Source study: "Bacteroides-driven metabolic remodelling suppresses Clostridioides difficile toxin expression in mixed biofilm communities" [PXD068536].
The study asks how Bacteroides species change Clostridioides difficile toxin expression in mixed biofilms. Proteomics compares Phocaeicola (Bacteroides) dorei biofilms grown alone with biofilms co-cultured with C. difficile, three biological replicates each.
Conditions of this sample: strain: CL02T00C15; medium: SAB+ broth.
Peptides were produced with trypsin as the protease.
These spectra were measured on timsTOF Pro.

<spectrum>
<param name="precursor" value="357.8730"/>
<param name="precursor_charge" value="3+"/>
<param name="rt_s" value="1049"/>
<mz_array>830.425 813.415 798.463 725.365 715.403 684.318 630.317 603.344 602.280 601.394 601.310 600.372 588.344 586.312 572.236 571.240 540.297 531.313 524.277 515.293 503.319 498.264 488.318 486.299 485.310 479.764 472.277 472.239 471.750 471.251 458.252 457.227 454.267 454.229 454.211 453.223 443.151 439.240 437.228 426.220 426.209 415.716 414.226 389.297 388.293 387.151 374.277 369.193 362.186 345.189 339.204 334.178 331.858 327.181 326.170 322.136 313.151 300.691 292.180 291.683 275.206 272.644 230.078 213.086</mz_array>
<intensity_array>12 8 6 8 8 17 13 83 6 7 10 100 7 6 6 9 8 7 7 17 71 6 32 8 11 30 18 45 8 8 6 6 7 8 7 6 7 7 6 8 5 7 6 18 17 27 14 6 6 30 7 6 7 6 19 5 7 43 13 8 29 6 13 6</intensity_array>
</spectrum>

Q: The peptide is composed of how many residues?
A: Its length is 9 residues.

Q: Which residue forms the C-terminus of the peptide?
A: Lysine (K)

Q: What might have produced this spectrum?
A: LKDDPDLKK (confidence 99%)

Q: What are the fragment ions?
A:
275.21,y2+
388.29,y3+
503.32,y4+
600.37,y5+
300.69,y5++
715.40,y6+
830.43,y7+
415.72,y7++
479.76,y8++
472.24,b4+
684.32,b6+
485.31,y4-H2O+
486.30,y4-NH3+
291.68,y5-H2O++
292.18,y5-NH3++
471.25,y8-NH3++
339.20,b3-H2O+
454.23,b4-H2O+
213.09,int DP
326.17,int PDL
454.27,int PDLK
471.75,y8-NH3++ iso1

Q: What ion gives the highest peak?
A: The ion y5+ accounts for m/z 600.372: the last 5 residues (PDLKK), charge 1+.

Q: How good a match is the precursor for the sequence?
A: Calculated m/z 357.8730 implies an error of 0.0 ppm.

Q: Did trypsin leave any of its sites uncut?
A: Yes: after K2 and K8 (2 in all).